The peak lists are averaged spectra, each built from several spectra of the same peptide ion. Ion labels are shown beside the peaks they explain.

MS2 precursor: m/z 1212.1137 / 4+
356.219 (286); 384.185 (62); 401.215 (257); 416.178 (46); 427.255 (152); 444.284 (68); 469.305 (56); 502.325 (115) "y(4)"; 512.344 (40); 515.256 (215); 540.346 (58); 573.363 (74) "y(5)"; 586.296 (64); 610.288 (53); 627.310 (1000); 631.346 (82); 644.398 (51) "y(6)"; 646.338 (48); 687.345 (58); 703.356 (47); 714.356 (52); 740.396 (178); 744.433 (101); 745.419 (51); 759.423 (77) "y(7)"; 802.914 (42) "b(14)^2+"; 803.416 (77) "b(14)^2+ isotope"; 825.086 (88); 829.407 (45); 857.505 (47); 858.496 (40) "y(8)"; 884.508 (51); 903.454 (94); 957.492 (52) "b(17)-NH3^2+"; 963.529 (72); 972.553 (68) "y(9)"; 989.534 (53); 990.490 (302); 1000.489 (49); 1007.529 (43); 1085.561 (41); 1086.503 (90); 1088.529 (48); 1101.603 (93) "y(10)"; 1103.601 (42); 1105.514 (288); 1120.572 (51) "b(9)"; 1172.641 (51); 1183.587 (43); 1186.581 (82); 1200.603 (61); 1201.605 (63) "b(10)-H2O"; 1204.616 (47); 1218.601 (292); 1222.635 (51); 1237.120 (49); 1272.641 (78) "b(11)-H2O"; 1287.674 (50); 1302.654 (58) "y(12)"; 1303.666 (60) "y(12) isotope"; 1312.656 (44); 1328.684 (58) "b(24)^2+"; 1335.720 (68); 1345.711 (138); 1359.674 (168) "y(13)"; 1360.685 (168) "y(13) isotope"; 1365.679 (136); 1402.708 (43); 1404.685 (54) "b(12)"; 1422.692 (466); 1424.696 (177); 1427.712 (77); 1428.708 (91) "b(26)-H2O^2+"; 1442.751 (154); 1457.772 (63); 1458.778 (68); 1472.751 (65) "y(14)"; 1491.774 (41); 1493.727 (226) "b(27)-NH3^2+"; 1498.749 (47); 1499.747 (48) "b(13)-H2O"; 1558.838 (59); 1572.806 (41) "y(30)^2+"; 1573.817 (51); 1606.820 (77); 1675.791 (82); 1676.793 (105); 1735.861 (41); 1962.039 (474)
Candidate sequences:
1. LQEHFTVHQVANLSPQTVEQNAAIFAEAEGLLGSNENVN[+0.9840]AALLEK (prob. 75%)
2. LQEHFTVHQVANLSPQTVEQNAAIFAEAEGLLGSNEN[+0.9840]VNAALLEK (prob. 10%)
The peaks do not settle the modification site.
Source protein: Glyoxylate/hydroxypyruvate reductase B (ghrB, P37666)

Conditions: The sample analysed here came from Escherichia coli. Fragmentation used: HCD.